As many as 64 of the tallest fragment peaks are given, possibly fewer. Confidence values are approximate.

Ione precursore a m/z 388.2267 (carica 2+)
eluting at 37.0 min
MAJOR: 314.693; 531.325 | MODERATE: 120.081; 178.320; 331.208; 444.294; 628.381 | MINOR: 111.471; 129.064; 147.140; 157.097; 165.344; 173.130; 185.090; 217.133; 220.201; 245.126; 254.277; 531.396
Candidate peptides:
  FPTVRGV: probable, 90%
Chemical formula: C36H58N10O9; Precursor mass error: +0.0 ppm; Matched intensity: 69%; Protein: Bifunctional glutamate/proline--tRNA ligase (EPRS1, P07814); Residues: 455-461; Taxon: Homo sapiens; Order not fixed by the main ion series: T3-V4, R5-V7
Fragment ions: 120.081 [imm. F], 157.097 [y2-H2O], 217.133 [a2], 245.126 [b2], 314.693 [y6^2+], 331.208 [y3], 531.325 [y5], 628.381 [y6]

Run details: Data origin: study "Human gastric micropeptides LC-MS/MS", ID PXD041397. Species: Homo sapiens. The digest was prepared with trypsin. Instrument used: Orbitrap Fusion Lumos.